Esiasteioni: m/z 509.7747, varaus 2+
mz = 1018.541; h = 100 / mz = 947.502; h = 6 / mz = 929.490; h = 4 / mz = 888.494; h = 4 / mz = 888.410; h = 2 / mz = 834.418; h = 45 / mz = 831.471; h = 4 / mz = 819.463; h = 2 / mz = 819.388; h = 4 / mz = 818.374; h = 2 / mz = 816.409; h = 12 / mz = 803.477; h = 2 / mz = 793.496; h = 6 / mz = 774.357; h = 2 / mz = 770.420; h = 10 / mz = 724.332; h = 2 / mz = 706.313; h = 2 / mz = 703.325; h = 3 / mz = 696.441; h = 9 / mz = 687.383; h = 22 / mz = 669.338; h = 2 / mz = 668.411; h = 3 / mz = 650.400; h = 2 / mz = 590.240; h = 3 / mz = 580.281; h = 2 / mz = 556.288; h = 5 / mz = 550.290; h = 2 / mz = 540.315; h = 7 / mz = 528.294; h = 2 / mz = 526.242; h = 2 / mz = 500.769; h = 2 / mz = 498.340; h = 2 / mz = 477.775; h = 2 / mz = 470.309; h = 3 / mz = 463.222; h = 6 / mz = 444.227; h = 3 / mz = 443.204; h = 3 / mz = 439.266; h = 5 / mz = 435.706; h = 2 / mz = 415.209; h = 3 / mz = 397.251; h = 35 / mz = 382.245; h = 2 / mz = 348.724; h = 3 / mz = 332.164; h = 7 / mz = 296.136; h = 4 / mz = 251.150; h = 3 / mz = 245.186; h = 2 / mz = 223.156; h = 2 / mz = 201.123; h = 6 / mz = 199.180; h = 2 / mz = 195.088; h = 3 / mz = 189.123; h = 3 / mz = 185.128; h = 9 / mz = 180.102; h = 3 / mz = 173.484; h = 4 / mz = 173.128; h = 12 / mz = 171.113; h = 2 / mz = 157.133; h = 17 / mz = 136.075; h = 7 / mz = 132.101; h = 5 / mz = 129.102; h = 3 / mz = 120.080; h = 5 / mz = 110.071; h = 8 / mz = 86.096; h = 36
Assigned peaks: 132.101 y_1, 245.186 y_2, 382.245 y_3, 439.266 y_4, 540.315 y_5, 687.383 y_6, 834.418 y_7, 947.502 y_8, 185.128 b_2, 332.164 b_3, 580.281 b_5, 774.357 b_7, 444.227 b_8++, 770.420 y_7-CH4SO, 816.409 y_7-H2O, 929.490 y_8-H2O, 157.133 a_2, 477.775 precursor-CH4SO++, 500.769 precursor-H2O++, 1018.541 precursor, 195.088 GH internal, 223.156 HL-CO internal, 251.150 HL internal, 296.136 TGH internal, 443.204 FTGH internal, 86.096 Imm-L/I, 110.071 Imm-H, 120.080 Imm-F
Peptide: ALM[+15.9949]FTGHLL
Conf.: 0.99
Precursor error: +3.0 ppm
Backbone bonds with an ion: 8 of 8
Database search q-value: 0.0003
Observed mass: 1017.535 Da
Residues the ladder does not order: none

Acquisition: Species: Homo sapiens. Recorded for this sample: run type: fraction series; strain: SK-N-MC expressing HLA-A*02:01; material: cells; health: Ewing sarcoma; treatment: untreated; extract: HLA class I peptides (bb7.2 immunoprecipitation); fraction: 6. No digest: the peptides were measured without adding a protease. The spectra were recorded on Orbitrap Fusion.